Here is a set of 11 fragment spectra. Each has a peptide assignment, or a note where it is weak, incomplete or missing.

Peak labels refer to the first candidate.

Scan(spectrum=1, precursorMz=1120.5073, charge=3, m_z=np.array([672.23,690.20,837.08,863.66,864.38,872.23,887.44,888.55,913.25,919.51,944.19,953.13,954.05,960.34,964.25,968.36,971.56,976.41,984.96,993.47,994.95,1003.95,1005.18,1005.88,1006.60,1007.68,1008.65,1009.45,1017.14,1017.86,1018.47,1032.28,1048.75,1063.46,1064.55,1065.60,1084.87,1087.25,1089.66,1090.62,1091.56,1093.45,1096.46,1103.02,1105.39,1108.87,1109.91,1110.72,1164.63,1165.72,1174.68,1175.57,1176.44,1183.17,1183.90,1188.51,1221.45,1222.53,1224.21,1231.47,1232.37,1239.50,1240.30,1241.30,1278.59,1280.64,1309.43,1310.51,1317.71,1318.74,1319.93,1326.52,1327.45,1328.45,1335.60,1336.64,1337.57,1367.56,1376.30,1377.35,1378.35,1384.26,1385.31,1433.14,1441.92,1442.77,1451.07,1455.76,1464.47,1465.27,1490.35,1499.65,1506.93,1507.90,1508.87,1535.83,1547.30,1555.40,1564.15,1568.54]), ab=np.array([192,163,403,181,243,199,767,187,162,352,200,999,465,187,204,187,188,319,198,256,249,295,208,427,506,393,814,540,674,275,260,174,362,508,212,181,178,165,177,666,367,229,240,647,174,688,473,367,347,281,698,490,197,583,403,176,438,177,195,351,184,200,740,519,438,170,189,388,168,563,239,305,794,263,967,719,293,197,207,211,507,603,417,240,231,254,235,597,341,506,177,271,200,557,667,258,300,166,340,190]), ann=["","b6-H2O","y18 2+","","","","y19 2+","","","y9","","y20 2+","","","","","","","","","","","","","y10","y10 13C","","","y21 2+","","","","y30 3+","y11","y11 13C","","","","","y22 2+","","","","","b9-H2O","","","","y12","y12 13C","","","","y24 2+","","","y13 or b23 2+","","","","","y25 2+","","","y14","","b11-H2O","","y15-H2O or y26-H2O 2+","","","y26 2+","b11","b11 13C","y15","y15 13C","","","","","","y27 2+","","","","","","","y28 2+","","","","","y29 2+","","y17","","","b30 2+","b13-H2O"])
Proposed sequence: ESESC[Carbamidomethyl]DC[Propionamide]LQGFQMTHSLGGGTGSGMGTLLISK
Match confidence: 90%
Other contenders: n/a
PTMs: carbamidomethylation on C5 and propionamide on C7
Molecular formula: C137H223N39O51S4

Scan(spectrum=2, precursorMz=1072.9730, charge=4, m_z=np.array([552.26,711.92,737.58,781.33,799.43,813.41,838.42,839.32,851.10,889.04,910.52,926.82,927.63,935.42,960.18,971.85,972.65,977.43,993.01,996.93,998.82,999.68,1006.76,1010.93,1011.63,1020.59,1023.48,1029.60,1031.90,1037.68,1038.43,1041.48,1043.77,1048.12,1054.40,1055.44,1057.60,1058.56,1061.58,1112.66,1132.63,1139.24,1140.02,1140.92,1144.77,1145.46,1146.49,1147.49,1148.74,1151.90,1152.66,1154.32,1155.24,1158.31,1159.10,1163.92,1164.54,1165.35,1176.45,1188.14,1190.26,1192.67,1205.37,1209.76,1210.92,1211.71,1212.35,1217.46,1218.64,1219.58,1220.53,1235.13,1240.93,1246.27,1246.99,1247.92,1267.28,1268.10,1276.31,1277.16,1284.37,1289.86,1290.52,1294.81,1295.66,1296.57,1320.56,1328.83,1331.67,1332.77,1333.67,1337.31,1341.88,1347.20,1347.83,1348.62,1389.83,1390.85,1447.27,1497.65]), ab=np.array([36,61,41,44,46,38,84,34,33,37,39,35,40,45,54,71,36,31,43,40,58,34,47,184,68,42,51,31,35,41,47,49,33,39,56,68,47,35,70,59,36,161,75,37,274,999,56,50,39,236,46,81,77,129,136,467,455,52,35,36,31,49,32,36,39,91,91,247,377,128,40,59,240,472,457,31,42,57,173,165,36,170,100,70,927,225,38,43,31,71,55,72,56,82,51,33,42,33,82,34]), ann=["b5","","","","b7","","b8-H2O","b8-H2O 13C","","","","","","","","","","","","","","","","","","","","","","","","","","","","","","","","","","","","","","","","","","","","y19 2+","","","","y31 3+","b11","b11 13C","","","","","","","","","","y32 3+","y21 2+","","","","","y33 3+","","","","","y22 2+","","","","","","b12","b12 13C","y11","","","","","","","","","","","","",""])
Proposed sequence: TFGVFSC[Carbamidomethyl]GPPNMTNNLDGAC[Carbamidomethyl]TNLNKQEGATFNHHFENF selected as M+1
Match confidence: 50%
Other contenders: TFGVFSC[Carbamidomethyl]GPPN[Deamidated]MTNNLDGAC[Carbamidomethyl]TNLNKQEGATFNHHFENF (10%); TFGVFSC[Carbamidomethyl]GPPNMTN[Deamidated]NLDGAC[Carbamidomethyl]TNLNKQEGATFNHHFENF (10%); TFGVFSC[Carbamidomethyl]GPPNMTNN[Deamidated]LDGAC[Carbamidomethyl]TNLNKQEGATFNHHFENF (10%)

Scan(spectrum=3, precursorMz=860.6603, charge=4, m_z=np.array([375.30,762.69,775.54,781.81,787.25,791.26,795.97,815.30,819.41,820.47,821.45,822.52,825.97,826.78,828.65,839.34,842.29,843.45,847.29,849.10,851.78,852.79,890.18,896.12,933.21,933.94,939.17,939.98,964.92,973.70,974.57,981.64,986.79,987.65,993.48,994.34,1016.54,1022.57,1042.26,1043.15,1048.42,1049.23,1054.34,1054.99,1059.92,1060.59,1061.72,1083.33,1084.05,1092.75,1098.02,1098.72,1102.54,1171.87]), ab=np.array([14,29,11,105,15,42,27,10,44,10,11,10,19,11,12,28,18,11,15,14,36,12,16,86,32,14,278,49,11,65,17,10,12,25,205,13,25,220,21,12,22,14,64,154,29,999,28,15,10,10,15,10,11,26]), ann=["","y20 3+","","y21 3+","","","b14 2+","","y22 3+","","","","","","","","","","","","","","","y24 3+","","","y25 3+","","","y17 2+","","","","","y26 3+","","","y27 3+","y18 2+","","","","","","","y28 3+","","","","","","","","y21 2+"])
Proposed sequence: FINSYEETLGTTHPTFYQGSYSQALNDAKR selected as M+1
Match confidence: 75%
Other contenders: FIN[Deamidated]SYEETLGTTHPTFYQGSYSQALNDAKR (5%); FINSYEETLGTTHPTFYQGSYSQALN[Deamidated]DAKR (5%)
Deamidation and a 13C precursor both add about 1 Da.

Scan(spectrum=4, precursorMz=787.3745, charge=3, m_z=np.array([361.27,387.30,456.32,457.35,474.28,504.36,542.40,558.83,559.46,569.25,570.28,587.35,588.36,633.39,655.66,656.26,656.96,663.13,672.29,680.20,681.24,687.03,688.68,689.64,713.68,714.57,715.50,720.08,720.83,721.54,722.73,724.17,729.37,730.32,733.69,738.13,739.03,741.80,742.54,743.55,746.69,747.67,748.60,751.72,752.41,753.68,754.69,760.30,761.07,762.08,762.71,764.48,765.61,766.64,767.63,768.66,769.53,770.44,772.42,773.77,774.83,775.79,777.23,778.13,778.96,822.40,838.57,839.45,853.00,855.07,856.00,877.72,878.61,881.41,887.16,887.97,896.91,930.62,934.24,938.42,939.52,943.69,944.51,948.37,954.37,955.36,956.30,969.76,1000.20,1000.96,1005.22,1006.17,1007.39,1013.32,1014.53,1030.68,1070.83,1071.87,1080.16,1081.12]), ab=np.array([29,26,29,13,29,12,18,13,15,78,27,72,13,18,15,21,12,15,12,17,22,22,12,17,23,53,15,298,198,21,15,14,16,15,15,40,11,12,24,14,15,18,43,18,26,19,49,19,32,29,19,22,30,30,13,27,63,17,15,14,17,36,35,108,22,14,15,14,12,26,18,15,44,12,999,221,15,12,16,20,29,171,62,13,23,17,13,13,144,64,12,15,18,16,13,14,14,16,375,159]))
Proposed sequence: none found

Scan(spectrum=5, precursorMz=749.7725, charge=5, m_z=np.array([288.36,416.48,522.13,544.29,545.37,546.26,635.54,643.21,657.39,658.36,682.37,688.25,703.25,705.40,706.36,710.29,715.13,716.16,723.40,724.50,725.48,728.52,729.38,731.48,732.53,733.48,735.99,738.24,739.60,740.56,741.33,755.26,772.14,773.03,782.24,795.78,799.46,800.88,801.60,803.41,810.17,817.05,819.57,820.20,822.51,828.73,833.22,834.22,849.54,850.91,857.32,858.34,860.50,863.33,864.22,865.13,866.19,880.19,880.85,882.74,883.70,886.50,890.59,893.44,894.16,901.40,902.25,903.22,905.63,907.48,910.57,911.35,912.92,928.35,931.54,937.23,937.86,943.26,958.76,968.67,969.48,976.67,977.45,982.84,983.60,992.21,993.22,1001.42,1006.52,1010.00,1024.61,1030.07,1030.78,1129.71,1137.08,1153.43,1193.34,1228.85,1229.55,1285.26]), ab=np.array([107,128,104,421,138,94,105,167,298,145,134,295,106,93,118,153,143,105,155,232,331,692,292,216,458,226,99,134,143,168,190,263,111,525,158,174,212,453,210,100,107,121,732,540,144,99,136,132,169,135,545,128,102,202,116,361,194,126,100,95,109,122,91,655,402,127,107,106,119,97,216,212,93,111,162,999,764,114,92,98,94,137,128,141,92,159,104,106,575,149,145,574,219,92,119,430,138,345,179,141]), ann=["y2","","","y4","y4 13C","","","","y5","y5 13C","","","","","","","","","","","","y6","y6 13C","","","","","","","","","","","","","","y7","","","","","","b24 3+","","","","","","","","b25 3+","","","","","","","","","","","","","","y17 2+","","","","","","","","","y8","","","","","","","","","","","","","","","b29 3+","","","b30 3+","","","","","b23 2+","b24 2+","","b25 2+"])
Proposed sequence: LADDVDLEQVAQETHGHVGADLAALC[Carbamidomethyl]SEAALQQIR selected as M+1
Match confidence: 85%
Other contenders: n/a
PTMs: carbamidomethylation on C26
Molecular formula: C157H255N47O57S

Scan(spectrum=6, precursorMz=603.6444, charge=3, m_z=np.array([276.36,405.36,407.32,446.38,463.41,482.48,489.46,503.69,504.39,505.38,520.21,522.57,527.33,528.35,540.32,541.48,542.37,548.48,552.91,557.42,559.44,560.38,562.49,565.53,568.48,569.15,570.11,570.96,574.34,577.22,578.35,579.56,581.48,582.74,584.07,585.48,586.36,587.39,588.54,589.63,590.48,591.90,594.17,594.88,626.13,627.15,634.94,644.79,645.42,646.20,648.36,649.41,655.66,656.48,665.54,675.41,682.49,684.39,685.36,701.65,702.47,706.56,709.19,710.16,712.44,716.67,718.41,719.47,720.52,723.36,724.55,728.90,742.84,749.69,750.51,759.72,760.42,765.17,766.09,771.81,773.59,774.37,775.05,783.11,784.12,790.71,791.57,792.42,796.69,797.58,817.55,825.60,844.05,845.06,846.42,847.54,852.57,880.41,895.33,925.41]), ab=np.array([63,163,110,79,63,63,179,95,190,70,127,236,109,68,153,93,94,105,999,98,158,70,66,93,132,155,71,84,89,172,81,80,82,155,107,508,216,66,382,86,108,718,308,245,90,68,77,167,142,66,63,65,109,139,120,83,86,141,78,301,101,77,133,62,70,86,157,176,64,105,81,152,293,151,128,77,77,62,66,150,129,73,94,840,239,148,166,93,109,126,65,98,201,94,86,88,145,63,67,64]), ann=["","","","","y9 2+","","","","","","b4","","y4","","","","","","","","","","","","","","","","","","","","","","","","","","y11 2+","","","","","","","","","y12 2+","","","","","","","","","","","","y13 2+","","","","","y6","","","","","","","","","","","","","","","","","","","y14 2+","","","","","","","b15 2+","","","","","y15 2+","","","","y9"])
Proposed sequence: NEYLLHIAAANAHQSR selected as M+1
Match confidence: 98%
Other contenders: n/a
PTMs: none
Molecular formula: C78H122N26O24

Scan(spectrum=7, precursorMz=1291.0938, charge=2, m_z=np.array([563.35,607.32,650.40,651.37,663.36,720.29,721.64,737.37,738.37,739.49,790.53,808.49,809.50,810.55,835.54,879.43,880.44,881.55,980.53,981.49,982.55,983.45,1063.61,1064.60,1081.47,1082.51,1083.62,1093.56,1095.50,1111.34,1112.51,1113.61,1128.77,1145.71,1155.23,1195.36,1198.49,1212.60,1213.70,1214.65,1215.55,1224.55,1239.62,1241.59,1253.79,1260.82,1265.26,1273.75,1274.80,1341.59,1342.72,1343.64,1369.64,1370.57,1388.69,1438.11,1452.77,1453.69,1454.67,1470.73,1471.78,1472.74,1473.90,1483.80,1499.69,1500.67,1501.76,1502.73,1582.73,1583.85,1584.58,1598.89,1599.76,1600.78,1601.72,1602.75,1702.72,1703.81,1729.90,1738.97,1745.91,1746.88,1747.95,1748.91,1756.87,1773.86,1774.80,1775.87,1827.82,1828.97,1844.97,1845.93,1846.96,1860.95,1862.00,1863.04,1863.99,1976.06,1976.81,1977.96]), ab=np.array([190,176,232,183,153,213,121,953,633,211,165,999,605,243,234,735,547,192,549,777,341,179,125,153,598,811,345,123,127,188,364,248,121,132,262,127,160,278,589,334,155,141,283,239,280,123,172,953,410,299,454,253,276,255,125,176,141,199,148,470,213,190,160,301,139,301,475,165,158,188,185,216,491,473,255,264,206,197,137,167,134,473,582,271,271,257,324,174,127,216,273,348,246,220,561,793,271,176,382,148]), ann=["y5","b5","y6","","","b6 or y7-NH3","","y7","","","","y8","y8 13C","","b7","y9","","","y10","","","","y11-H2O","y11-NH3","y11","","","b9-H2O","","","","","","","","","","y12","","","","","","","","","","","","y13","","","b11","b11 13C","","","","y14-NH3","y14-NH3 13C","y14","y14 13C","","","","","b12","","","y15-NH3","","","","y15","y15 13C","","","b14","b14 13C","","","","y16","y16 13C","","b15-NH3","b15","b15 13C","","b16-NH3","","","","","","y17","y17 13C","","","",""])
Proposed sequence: LC[Carbamidomethyl]YVALDFEQ[Deamidated]EMTTAASSSSLEK
Match confidence: 80%
Other contenders: n/a

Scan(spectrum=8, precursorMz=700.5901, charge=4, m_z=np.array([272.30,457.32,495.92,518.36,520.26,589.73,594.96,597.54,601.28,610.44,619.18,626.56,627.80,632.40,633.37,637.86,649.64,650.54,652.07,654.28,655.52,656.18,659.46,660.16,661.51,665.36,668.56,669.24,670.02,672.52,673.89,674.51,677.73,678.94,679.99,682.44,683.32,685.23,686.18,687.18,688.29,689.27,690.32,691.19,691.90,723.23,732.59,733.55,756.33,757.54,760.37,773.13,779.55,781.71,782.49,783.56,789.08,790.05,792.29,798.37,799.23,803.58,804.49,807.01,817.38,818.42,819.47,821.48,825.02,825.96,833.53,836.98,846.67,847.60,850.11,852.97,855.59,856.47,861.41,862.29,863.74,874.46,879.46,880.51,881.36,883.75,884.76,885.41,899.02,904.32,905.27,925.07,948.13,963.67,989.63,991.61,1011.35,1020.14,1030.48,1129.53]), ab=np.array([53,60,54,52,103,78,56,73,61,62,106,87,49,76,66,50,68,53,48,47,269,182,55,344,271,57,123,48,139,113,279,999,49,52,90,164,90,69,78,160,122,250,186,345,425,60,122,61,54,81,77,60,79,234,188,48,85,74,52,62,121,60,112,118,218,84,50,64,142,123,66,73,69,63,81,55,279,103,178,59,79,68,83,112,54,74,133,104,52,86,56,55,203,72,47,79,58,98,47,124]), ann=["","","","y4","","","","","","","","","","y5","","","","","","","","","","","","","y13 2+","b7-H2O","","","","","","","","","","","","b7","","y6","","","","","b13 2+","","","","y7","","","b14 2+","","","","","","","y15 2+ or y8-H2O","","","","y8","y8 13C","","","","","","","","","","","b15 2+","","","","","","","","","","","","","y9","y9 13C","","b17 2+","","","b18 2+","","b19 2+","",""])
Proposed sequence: SGPFGQIFRPDNFVFGQSGAGNNWAK selected as M+1
Match confidence: 70%
Other contenders: n/a

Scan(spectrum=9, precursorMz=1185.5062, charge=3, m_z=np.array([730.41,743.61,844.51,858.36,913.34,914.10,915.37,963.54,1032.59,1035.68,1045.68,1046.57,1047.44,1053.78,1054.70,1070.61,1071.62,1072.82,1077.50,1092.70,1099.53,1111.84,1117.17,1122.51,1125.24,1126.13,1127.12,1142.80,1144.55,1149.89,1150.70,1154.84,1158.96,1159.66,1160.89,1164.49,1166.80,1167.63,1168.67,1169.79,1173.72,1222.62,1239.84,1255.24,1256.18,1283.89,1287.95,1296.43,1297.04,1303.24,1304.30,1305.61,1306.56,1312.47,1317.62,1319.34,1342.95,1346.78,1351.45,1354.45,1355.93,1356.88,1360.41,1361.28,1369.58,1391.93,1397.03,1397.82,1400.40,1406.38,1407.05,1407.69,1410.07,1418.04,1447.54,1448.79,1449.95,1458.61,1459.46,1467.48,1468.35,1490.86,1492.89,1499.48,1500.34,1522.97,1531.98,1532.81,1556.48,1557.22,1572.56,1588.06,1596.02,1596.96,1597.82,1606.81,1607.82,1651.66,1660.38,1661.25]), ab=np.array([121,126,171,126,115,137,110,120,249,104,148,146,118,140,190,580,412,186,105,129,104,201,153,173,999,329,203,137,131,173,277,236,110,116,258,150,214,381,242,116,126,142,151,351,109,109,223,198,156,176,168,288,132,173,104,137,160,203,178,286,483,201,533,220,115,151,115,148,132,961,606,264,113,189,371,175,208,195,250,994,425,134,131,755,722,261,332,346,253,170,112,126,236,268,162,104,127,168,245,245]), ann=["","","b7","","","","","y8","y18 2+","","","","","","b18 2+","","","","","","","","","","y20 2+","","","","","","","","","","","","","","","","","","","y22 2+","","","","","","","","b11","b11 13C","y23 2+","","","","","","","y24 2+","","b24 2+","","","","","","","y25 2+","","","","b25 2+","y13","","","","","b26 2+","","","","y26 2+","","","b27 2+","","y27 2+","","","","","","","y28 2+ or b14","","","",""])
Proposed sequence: DNLTLWTSDMQGEDSEQ[Deamidated]RGGEQLQDVEQEES
Match confidence: 30%
Other contenders: DNLTLWTSDMQGEDSEQRGGEQ[Deamidated]LQDVEQEES (25%); DNLTLWTSDMQGEDSEQRGGEQLQ[Deamidated]DVEQEES (15%); DNLTLWTSDMQ[Deamidated]GEDSEQRGGEQLQDVEQEES (15%)
Same sequence; the site is what is uncertain.

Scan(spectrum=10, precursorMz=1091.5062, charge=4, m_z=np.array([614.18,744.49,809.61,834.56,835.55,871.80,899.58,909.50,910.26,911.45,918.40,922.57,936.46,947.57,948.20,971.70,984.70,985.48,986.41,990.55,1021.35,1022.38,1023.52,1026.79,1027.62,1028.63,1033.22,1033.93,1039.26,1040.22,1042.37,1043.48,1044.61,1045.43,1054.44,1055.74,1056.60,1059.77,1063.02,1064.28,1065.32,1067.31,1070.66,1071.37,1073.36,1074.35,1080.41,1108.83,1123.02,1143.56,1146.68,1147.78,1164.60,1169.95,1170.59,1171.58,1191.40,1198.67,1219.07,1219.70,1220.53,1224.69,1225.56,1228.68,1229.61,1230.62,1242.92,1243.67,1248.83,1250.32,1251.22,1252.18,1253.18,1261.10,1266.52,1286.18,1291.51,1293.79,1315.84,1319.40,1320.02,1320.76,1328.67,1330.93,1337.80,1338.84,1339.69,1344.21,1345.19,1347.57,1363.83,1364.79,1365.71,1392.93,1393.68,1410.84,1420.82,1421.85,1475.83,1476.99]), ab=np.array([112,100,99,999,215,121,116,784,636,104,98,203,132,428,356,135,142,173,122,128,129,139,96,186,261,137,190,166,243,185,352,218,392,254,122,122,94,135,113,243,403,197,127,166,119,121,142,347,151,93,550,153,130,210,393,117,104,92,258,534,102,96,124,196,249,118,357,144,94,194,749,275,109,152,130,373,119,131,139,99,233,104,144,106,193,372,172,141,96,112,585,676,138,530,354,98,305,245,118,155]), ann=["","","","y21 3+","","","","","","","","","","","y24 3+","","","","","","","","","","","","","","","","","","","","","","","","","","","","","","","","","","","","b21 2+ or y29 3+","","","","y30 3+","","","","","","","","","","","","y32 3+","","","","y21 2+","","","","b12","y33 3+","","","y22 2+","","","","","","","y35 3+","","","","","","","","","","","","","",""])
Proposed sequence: VSYGTEAFAINLQQNPEPC[Carbamidomethyl]DGEVAFHFNPRPGEQQ[Deamidated]C[Carbamidomethyl]VR
Match confidence: 30%
Other contenders: VSYGTEAFAINLQQNPEPC[Carbamidomethyl]DGEVAFHFNPRPGEQ[Deamidated]QC[Carbamidomethyl]VR (30%); VSYGTEAFAINLQQNPEPC[Carbamidomethyl]DGEVAFHFN[Deamidated]PRPGEQQC[Carbamidomethyl]VR (15%)
Same sequence; the site is what is uncertain.

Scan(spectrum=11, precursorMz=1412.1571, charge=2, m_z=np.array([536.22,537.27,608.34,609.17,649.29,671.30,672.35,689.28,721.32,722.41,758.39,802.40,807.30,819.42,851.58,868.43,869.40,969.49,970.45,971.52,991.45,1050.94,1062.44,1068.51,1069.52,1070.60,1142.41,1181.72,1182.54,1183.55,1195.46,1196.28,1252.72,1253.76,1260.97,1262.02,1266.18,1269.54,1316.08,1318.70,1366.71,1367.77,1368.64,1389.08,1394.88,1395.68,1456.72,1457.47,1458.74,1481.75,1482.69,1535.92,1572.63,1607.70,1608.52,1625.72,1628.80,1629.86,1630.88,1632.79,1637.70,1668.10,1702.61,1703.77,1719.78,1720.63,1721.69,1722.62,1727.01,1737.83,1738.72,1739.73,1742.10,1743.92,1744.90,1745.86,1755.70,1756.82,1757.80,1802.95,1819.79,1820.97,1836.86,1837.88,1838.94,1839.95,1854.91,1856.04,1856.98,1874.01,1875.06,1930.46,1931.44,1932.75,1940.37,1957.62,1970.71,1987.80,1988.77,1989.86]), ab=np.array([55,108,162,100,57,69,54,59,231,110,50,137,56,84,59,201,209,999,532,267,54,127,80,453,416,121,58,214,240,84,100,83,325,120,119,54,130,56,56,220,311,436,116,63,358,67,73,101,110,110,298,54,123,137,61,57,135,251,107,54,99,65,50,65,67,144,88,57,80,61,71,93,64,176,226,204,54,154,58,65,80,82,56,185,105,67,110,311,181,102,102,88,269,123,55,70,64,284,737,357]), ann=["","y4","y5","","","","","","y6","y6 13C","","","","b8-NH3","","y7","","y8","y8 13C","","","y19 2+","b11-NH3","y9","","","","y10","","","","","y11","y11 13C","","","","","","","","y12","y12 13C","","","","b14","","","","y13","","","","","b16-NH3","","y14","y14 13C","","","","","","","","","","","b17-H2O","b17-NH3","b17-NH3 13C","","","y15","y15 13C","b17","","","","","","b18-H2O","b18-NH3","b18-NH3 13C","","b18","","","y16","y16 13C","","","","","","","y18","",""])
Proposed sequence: STNGDTFLGGEDFDN[Deamidated]ALVTFLANEFK
Match confidence: 70%
Other contenders: STN[Deamidated]GDTFLGGEDFDNALVTFLANEFK (10%)
Same sequence; the site is what is uncertain.

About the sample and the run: Sample source (organism): Magallana gigas. The peptides result from digestion with trypsin. Fragments were measured at unit resolution, so match them within 0.5 m/z.